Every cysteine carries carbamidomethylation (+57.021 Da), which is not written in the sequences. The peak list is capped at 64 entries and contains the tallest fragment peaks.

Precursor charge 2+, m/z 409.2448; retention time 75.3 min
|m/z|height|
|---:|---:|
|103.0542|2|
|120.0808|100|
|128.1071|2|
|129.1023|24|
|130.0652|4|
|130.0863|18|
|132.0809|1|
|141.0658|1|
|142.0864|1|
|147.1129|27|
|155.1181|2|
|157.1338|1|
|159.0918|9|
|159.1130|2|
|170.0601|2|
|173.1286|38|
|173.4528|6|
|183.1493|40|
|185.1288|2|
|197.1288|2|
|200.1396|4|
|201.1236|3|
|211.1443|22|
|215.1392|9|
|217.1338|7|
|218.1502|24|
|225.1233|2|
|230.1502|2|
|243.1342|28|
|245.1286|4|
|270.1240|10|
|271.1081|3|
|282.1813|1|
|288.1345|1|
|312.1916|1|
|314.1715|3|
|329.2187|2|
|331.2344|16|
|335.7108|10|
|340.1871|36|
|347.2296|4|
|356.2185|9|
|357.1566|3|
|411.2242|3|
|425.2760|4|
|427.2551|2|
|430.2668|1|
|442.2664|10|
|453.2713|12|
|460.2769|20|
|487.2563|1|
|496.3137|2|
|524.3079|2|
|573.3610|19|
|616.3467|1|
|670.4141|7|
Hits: {"FPIELAK": "confident"}
PTMs: none
Elemental formula: C40H64N8O10
Calculated monoisotopic mass: 816.4745 Da
Explained intensity: 80%
Cleavages seen: 6 of 6
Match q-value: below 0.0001
Organism: Fusobacterium nucleatum
Neutral mass: 816.475 Da
Fragment matches: 120.0808: Imm-F; 129.1023: y1-H2O; 130.0863: y1-NH3; 147.1129: y1; 157.1338: LA-CO internal; 183.1493: PI-CO internal; 185.1288: LA internal; 200.1396: y2-H2O; 201.1236: y2-NH3; 211.1443: PI internal; 215.1392: IE-CO internal; 217.1338: a2; 218.1502: y2; 225.1233: IE-H2O internal; 243.1342: IE internal; 245.1286: b2; 314.1715: ELA internal; 331.2344: y3; 335.7108: y6²⁺; 340.1871: PIE internal; 356.2185: IEL internal; 427.2551: IELA internal; 442.2664: y4-H2O; 453.2713: PIEL internal; 460.2769: y4; 487.2563: b4; 524.3079: PIELA internal; 573.3610: y5; 670.4141: y6

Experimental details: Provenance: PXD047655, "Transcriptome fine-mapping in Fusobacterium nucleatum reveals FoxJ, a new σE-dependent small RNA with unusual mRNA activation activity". Species: Fusobacterium nucleatum subsp. nucleatum ATCC 23726. The sample: strain: ATCC 23726; material: cells; genome: NZ_CP028109.1. Digestion: trypsin. For these measurements the instrument was Orbitrap Fusion and fragmentation was done by HCD.